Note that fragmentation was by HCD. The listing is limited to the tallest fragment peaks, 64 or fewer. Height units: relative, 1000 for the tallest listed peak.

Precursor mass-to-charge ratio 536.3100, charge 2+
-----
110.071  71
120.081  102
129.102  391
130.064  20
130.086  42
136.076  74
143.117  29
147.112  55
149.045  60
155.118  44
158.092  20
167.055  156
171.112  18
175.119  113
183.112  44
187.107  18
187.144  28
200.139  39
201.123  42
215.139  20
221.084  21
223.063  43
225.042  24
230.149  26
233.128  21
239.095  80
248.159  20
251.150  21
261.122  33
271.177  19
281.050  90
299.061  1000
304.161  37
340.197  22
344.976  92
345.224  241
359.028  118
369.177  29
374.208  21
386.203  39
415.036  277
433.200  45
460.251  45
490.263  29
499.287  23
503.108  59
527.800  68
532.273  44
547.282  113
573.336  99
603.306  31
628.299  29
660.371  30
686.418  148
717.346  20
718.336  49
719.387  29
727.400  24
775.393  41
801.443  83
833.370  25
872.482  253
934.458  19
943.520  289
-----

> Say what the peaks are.
y1 +R at 175.119; y3 +GL at 345.224; y4 +D at 460.251; y5 +I at 573.336; y6 +I at 686.418; y7 +D at 801.443; y8 +A at 872.482; y9 +A at 943.520; b2 +KA at 200.139; b3 +A at 271.177; b4 +D at 386.203; b5 +I at 499.287; b7 +ID at 727.400; y1-NH3 at 158.092; b2-NH3 at 183.112; b4-NH3 at 369.177; prec-NH3++ at 527.800

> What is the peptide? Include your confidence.
KAADIIDGLR (confidence 0.99)

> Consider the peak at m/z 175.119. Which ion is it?
The m/z 175.119 peak is y1, meaning the last residue (R), charge 1+.